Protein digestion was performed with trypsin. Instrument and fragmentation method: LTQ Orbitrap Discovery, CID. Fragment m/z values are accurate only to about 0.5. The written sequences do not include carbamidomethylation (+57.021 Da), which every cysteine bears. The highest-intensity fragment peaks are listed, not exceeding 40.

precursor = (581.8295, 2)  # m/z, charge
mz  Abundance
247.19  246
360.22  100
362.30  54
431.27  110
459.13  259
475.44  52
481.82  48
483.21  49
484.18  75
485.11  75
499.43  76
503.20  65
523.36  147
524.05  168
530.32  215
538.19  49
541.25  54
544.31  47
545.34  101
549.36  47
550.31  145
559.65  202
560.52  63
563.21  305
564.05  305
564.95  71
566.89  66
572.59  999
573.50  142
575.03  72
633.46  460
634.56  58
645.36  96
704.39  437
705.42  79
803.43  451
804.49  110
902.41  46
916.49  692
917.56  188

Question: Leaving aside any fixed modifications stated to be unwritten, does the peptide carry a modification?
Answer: Yes. Modification list: oxidation on M2.

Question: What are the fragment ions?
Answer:
247.19,b2
360.22,b3
362.30,y3
431.27,a4
459.13,b4
475.44,y4
523.36,y10-H2O++
530.32,b5
572.59,precursor-H2O++
633.46,y6
634.56,y6 13C
704.39,y7
705.42,y7 13C
803.43,y8
804.49,y8 13C
902.41,b9
916.49,y9
917.56,y9 13C

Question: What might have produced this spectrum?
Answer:
#1 VM[+15.9949]IVAGTLTNK, secure

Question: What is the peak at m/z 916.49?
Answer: The peak at m/z 916.49 belongs to y9, i.e. the last 9 residues (IVAGTLTNK), charge 1+.